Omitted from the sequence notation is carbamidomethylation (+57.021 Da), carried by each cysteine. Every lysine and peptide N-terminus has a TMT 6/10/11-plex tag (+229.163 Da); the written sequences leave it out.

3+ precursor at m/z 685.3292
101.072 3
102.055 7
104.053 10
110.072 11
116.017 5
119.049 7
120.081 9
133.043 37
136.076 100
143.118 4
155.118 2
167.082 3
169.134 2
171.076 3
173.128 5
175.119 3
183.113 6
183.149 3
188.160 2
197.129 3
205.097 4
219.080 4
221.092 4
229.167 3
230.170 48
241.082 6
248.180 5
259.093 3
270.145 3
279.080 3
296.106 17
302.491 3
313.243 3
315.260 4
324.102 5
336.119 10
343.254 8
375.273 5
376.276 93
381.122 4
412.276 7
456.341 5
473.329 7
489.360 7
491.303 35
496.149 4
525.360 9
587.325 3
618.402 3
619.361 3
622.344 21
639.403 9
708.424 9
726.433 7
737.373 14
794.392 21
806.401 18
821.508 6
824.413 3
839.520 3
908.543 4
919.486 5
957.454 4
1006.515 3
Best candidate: IS(ph)LNSLCYGDMDK - high
PTMs: phosphorylation on S2
Mass error: -0.5 ppm
Share of listed intensity explained: 75%
Protein: Copine-3 (CPNE3, O75131)
Species: Homo sapiens
Observed mass: 2052.966 Da
Stretches of unproven order: S2-N4, L6-C7, G9-D10
Fragment annotation: 104.053 [imm M], 133.043 [imm C(cam)], 136.076 [imm Y], 221.092 [YG internal], 230.170 [intact tag], 296.106 [CY-CO internal], 315.260 [a1], 324.102 [CY internal], 336.119 [YGD internal], 343.254 [b1], 376.276 [y1], 381.122 [CYG internal], 412.276 [b2-H3PO4], 491.303 [y2], 496.149 [CYGD internal], 525.360 [b3-H3PO4], 622.344 [y3], 639.403 [b4-H3PO4], 726.433 [b5-H3PO4], 737.373 [b4], 794.392 [y5], 806.401 [b5-H2O], 824.413 [b5], 839.520 [b6-H3PO4], 919.486 [b6-H2O], 957.454 [y6]

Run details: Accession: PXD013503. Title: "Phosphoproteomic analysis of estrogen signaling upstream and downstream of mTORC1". The sample derives from Homo sapiens. Recorded for this sample: strain: MCF-7; material: cells; mixed conditions: estrogen; estrogen plus rapamycin. Acquisition instrument: Q Exactive.